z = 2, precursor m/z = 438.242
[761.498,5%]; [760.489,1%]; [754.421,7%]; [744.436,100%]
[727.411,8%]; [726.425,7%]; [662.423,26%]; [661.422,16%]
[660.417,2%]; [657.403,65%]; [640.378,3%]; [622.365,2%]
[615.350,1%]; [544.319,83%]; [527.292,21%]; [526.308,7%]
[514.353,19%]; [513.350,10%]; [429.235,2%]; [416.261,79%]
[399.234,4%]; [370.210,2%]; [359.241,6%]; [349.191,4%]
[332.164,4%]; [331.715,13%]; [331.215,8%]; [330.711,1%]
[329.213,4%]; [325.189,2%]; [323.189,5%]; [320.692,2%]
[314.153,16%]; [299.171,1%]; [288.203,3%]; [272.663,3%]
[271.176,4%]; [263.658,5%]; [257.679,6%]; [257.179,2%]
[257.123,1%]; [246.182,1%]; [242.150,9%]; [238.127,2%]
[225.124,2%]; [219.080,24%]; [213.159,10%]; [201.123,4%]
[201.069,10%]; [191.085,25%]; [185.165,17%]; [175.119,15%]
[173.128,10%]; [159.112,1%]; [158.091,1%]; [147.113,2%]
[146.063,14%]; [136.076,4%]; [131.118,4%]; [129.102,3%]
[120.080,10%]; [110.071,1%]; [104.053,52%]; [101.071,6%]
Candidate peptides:
* MSLQGALR - 0.99
Matched intensity: 73%
Protein: Protein serine/threonine phosphatase (Amuc_0797, B2UQ96)
Taxon: Akkermansia muciniphila
Precursor neutral mass: 874.469 Da
Order not shown by the fragments: none
Assigned peaks: immonium Q at 101.07, immonium M at 104.05, y1-NH3 at 158.09, int SL-CO at 173.13, y1 at 175.12, a2 at 191.09, b2-H2O at 201.07, int SL at 201.12, b2 at 219.08, int LQ at 242.15, int QGA at 257.12, y2-NH3 at 271.18, y5++ at 272.66, y2 at 288.20, int LQG at 299.17, b3-H2O at 314.15, y6-NH3++ at 320.69, b3 at 332.16, y3 at 359.24, int LQGA at 370.21, y4-NH3 at 399.23, y4 at 416.26, prec-H2O++ at 429.24, y5-NH3 at 527.29, y5 at 544.32, y6-NH3 at 640.38, y6 at 657.40, y7-H2O at 726.43, y7-NH3 at 727.41, y7 at 744.44

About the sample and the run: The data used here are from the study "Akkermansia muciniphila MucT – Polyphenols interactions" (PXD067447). The analysed material came from Akkermansia muciniphila ATCC BAA-835. Sample details: strain: MucT (ATCC BAA-835); material: cells; medium: basal medium; treatment: vehicle control; time: 21 h. Proteins were digested with trypsin. Acquisition details: instrument Orbitrap Exploris 480, fragmentation HCD.